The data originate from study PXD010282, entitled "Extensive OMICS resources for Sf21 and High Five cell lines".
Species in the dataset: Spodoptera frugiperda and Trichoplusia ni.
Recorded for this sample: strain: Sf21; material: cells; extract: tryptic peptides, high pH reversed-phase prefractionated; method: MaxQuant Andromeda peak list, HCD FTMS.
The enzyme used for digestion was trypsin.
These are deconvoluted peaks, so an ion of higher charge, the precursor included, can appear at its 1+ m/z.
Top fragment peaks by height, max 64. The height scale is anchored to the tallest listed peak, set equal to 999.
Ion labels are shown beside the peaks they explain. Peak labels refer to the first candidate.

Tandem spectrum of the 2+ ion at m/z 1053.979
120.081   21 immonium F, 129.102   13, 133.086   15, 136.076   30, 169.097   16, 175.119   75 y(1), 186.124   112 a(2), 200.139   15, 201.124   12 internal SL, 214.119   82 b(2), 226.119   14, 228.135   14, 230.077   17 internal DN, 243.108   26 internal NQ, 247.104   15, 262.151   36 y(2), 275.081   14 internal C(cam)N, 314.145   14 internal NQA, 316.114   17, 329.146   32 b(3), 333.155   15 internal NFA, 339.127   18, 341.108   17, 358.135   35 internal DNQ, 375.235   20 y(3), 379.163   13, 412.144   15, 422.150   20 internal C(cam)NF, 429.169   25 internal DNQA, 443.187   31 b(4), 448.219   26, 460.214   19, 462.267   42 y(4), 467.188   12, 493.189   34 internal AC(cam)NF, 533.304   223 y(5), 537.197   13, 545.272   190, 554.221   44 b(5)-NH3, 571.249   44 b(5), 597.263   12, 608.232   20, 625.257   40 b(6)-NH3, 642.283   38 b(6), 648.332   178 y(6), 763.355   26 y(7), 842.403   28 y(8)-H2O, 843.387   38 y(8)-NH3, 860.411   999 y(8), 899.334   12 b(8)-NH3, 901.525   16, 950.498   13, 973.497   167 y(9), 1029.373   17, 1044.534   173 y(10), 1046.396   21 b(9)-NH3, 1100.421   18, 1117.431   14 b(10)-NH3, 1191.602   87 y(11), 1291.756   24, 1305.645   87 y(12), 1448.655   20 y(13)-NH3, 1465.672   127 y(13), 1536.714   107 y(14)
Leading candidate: NVDNQAC(cam)NFAIPDDASLSR 99%
PTMs: carbamidomethylation on C7
Share of listed intensity explained: 84%
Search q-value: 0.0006
From protein: Nibrin (LOC118264526, A0A9R0CXT1)
Protein positions: 26-44
Order not shown by the fragments: N1-V2